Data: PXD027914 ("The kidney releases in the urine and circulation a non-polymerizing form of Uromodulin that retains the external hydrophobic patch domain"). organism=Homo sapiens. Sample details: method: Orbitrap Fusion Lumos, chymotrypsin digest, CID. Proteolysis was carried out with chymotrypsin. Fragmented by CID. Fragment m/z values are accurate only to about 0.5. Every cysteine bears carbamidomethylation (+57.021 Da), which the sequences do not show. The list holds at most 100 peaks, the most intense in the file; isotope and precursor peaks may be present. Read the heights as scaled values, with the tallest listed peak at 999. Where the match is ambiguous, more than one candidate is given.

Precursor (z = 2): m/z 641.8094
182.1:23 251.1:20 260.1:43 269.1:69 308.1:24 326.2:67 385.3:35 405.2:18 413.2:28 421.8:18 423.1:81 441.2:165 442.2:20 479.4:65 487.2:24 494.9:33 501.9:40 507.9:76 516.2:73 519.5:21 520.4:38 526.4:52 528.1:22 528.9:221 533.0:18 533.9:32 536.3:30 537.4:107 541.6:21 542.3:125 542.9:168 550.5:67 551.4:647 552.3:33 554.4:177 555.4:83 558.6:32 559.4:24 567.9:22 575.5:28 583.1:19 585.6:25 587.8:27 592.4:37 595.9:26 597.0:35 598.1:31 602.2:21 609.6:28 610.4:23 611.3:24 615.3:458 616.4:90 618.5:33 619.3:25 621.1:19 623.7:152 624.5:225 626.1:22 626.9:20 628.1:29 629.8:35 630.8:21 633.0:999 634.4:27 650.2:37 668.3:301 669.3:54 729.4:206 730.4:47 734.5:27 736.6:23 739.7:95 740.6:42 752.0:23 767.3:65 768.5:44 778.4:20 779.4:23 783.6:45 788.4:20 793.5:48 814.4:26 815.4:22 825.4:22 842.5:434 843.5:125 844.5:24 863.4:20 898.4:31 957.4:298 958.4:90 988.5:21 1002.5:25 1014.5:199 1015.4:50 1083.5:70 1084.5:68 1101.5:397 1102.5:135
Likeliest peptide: RIDMVNLDGSY
Estimated confidence: secure
Lower-ranked matches: nothing close
PTMs: none | Chemical formula: C54H87N15O19S | Theoretical neutral mass: 1281.6023 Da | Precursor error: +1.5 ppm | Backbone bonds with an ion: 8 of 10 | Protein: Low-density lipoprotein receptor-related protein 2 (LRP2, P98164) | Position in protein: 490-500 | Observed mass: 1281.604 Da | Order taken from the database: R1-D3
Peak labels:
| m/z | ion |
|---|---|
| 182.1 | y1 |
| 269.1 | y2 |
| 326.2 | y3 |
| 441.2 | y4 |
| 554.4 | y5 |
| 668.3 | y6 |
| 767.3 | y7 |
| 898.4 | y8 |
| 385.3 | b3 |
| 516.2 | b4 |
| 615.3 | b5 |
| 729.4 | b6 |
| 842.5 | b7 |
| 957.4 | b8 |
| 1014.5 | b9 |
| 1101.5 | b10 |
| 551.4 | b10++ |
| 251.1 | y2-H2O |
| 423.1 | y4-H2O |
| 536.3 | y5-H2O |
| 825.4 | b7-NH3 |
| 1083.5 | b10-H2O |
| 814.4 | a7 |
| 633.0 | parent-H2O++ |
| 442.2 | y4 M+1 |
| 555.4 | y5 M+1 |
| 616.4 | b5 M+1 |
| 669.3 | y6 M+1 |
| 730.4 | b6 M+1 |
| 843.5 | b7 M+1 |
| 958.4 | b8 M+1 |
| 1015.4 | b9 M+1 |
| 1102.5 | b10 M+1 |